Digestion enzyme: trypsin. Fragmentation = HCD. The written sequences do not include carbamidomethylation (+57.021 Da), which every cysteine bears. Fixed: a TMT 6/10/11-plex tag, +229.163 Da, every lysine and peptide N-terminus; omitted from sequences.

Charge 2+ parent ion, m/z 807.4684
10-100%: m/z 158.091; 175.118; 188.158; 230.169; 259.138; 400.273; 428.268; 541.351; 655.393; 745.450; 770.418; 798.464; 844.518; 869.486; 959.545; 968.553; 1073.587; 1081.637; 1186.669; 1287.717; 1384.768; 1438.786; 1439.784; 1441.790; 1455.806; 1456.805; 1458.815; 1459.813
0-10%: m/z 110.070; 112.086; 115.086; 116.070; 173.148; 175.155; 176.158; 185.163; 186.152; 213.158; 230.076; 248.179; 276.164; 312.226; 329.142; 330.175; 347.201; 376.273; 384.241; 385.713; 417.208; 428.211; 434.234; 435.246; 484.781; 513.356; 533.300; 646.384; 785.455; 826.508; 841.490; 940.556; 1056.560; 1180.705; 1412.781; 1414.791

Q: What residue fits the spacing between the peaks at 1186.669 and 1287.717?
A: The residue mass of threonine (T) is 101.048, which matches the gap of 101.048.

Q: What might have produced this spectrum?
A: PTLNDVVIVSATR - 0.99

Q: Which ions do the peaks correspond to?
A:
mz,ion
175.118,y1
276.164,y2
347.201,y3
434.234,y4
533.300,y5
646.384,y6
745.450,y7
844.518,y8
959.545,y9
1073.587,y10
1186.669,y11
1287.717,y12
428.268,b2
541.351,b3
655.393,b4
770.418,b5
869.486,b6
968.553,b7
1081.637,b8
1180.705,b9
158.091,y1-NH3
259.138,y2-NH3
330.175,y3-NH3
417.208,y4-NH3
826.508,y8-H2O
1056.560,y10-NH3
400.273,a2
513.356,a3
841.490,a6
940.556,a7
798.464,parent-H2O(2+)
185.163,internal-VI-CO
213.158,internal-VI
230.076,internal-ND
312.226,internal-VVI
329.142,internal-NDV
428.211,internal-NDVV
112.086,imm. R-NH3
230.169,intact tag

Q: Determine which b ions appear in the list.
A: b2, b3, b4, b5, b6, b7, b8 and b9.

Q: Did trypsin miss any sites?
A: None present.

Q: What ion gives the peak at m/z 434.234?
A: m/z 434.234: y4, the last 4 residues (SATR), charge 1+.

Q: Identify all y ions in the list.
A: y1, y2, y3, y4, y5, y6, y7, y8, y9, y10, y11 and y12.